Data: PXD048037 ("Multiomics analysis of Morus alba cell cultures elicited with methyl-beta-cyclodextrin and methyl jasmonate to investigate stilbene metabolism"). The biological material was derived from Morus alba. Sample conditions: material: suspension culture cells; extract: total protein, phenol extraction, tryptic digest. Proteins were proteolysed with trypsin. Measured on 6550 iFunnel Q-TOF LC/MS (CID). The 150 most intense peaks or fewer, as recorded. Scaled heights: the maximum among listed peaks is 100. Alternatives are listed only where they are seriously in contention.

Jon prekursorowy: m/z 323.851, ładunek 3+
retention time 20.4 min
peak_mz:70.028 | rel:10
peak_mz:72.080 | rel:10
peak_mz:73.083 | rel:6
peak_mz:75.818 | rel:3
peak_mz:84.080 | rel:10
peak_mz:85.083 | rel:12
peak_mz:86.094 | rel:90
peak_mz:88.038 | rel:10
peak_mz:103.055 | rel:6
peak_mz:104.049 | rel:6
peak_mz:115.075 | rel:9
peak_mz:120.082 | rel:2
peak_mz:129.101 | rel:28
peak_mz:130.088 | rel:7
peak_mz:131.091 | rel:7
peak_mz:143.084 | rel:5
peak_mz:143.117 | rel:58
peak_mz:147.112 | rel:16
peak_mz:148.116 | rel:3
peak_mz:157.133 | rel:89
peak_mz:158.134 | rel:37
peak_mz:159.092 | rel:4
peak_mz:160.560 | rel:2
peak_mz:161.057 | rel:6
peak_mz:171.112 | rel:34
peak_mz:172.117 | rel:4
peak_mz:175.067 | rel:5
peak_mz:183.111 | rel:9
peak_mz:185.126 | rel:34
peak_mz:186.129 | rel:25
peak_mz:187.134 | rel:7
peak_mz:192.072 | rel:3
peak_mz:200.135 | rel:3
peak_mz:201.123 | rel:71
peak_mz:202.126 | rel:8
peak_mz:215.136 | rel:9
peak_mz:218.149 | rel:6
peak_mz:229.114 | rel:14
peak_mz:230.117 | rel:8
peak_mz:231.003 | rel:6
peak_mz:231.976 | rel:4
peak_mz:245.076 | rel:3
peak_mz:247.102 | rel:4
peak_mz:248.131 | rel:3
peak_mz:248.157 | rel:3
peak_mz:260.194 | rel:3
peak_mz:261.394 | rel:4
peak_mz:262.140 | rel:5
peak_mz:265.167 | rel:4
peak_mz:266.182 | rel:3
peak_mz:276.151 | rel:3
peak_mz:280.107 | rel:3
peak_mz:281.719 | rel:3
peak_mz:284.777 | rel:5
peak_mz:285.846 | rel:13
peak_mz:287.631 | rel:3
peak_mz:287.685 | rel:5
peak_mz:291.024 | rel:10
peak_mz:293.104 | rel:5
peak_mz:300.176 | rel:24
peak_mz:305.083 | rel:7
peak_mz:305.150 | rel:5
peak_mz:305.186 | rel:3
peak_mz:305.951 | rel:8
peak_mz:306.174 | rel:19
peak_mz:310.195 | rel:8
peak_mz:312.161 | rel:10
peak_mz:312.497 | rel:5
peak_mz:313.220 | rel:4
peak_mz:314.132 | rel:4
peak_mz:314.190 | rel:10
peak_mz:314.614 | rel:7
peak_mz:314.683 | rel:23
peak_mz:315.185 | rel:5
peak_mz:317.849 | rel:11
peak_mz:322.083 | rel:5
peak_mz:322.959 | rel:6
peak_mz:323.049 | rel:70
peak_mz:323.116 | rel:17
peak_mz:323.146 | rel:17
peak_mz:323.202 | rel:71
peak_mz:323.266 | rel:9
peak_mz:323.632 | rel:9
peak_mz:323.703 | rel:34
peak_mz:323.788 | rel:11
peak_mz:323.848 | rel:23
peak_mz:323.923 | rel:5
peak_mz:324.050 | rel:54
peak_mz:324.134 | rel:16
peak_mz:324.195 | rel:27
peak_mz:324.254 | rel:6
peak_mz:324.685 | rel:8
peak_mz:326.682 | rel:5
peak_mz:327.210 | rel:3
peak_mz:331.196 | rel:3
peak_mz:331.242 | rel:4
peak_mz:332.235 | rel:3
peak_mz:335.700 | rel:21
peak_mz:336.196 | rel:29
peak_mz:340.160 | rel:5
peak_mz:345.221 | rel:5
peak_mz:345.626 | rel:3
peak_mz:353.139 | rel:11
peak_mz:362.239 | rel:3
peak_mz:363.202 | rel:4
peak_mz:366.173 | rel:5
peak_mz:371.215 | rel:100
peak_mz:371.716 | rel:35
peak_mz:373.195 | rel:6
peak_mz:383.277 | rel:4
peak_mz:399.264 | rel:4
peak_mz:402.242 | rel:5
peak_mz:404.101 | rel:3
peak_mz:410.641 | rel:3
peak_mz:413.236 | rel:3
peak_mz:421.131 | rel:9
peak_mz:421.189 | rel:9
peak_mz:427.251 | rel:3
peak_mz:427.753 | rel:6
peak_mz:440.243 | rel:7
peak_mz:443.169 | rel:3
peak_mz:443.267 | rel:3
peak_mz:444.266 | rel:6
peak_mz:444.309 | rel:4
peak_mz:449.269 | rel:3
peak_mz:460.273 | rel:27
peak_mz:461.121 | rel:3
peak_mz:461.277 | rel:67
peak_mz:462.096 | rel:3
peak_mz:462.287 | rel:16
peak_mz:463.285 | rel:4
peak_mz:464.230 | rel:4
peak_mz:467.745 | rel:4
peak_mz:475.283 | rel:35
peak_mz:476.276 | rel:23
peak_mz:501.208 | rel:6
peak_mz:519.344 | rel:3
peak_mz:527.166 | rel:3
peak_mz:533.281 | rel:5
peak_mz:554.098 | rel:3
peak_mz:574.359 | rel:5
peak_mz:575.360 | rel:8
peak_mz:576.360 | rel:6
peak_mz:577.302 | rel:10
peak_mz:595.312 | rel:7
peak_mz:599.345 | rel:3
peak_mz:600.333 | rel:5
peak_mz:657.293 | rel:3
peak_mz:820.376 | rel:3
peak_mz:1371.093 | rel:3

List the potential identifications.
DLAAHTTLK [very strong]

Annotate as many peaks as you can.
84.08 [Imm-K-NH3], 86.09 [Imm-L/I], 88.04 [a_1], 129.10 [y_1-H2O], 130.09 [y_1-NH3], 147.11 [y_1], 148.12 [y_1 isotope], 201.12 [a_2], 202.13 [a_2 isotope], 229.11 [b_2], 260.19 [y_2], 300.18 [y_5++], 305.15 [b_6++], 323.85 [precursor+++], 340.16 [int(HTT)], 371.22 [y_7++], 371.72 [y_7++ isotope], 427.75 [y_8++], 462.29 [y_4], 599.35 [y_5]

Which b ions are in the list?
b2 and b6.